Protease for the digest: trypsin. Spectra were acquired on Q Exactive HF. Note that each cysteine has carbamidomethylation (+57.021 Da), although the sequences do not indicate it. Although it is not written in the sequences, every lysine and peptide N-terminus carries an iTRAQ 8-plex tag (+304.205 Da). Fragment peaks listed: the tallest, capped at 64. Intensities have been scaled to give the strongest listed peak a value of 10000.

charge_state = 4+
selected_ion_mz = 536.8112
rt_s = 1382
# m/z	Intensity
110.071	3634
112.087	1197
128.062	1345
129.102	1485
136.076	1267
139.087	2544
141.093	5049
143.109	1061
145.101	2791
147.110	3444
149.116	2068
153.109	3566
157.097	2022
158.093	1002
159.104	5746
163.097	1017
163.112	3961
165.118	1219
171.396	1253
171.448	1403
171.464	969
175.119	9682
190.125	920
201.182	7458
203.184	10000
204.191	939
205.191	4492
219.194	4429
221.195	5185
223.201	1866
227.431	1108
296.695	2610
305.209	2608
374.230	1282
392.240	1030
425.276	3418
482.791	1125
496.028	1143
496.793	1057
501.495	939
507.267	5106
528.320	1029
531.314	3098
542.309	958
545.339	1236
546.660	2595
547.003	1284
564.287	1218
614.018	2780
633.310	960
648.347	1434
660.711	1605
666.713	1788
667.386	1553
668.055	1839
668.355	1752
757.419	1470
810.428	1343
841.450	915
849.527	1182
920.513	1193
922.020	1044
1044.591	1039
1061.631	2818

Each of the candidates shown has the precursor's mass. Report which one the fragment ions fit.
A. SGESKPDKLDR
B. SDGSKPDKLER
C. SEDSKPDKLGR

The answer is SDGSKPDKLER, option B. Matched b and y ion counts: 2 for A, 11 for B and 2 for C.

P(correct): 0.99
Peak labels:
m/z 112.087: Imm-R-NH3
m/z 158.093: y1-NH3
m/z 175.119: y1
m/z 305.209: intact tag
m/z 392.240: b1
m/z 425.276: y4++
m/z 482.791: y5++
m/z 507.267: b2
m/z 531.314: y6++
m/z 542.309: b5++
m/z 546.660: y9+++
m/z 564.287: b3
m/z 633.310: b4-H2O
m/z 648.347: b7++
m/z 849.527: y4
m/z 1044.591: y6-NH3
m/z 1061.631: y6